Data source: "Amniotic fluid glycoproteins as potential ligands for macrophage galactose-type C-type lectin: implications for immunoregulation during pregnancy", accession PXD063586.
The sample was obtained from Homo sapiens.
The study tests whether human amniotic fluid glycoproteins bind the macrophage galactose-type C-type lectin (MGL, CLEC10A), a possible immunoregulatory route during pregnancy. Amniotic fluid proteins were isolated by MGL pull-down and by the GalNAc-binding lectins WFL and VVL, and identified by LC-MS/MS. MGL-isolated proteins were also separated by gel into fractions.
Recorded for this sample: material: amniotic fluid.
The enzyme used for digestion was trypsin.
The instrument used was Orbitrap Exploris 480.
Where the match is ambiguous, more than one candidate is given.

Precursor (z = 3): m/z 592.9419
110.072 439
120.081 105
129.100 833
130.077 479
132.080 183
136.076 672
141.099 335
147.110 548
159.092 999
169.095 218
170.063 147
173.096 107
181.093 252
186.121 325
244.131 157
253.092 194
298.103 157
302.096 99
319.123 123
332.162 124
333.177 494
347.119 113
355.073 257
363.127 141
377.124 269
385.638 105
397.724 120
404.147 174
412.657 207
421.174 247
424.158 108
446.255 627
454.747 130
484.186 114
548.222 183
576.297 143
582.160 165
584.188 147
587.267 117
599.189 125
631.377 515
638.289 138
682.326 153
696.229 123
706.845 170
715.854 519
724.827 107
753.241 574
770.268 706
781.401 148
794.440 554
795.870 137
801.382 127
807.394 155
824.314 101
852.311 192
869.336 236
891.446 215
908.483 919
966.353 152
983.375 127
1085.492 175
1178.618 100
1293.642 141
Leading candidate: WC[+57.0215]HDNGVNYK[+57.0215]IGEK
Probability: 75%
Lower-ranked matches: anything else (prob. 25%)
Observed mass: 1775.804 Da
Fragment matches: {"159.09": "W immonium", "908.48": "y7", "770.27": "b6", "136.08": "Y immonium", "753.24": "b6-NH3", "794.44": "y6", "715.85": "y12++", "631.38": "y5", "333.18": "y3", "110.07": "H immonium", "377.12": "b6-NH3++", "869.34": "b7", "253.09": "internal-HD", "852.31": "b7-NH3", "706.85": "y12-H2O++", "966.35": "b8-NH3", "1293.64": "y11", "795.87": "y13++", "454.75": "y7++", "983.38": "b8", "319.12": "a2", "397.72": "y6++", "587.27": "prec-NH3+++", "347.12": "b2", "424.16": "internal-HDNG", "385.64": "b6++", "1178.62": "y10"}